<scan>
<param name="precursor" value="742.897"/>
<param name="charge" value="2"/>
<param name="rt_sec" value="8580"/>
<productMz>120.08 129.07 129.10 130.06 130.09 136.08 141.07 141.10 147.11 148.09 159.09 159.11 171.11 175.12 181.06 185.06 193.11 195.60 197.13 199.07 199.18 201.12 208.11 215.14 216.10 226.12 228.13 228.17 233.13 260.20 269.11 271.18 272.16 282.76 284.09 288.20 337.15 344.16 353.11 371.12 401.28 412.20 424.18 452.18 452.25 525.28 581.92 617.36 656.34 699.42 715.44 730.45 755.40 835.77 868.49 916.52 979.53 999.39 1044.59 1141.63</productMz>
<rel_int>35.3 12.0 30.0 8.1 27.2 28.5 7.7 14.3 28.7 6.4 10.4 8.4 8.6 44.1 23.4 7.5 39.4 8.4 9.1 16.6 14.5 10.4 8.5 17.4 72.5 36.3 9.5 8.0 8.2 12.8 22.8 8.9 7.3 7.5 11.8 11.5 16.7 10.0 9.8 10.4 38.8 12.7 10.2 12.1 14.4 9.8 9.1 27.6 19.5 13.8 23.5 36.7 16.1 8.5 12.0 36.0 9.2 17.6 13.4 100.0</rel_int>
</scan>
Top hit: SQQPQWLTDIIR
Conf.: 0.99
Close rivals: none found
Intensity explained: 41%; Bond coverage: 9 of 11; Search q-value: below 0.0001; Protein match: Lipoprotein (PMI2670, B4EY38); Protein positions: 334-345; Taxon: Proteus mirabilis; Measured neutral mass: 1483.779 Da
What each peak is:
159.09 imm. W
175.12 y1
199.07 b2-NH3
216.10 b2
271.18 y2-NH3
288.20 y2
344.16 b3
401.28 y3
412.20 PQW internal
424.18 b4-NH3
525.28 PQWL internal
617.36 y5
730.45 y6
916.52 y7
1044.59 y8
1141.63 y9

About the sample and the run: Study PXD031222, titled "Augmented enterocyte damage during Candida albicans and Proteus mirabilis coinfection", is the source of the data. The study covers Candida albicans and Proteus mirabilis HI4320. Sample details: strain: HI4320; medium: KBM cell culture medium; treatment: none (unconditioned medium); time: 5 h. Digestion of the proteins employed trypsin. What were the spectra measured on? Q Exactive HF.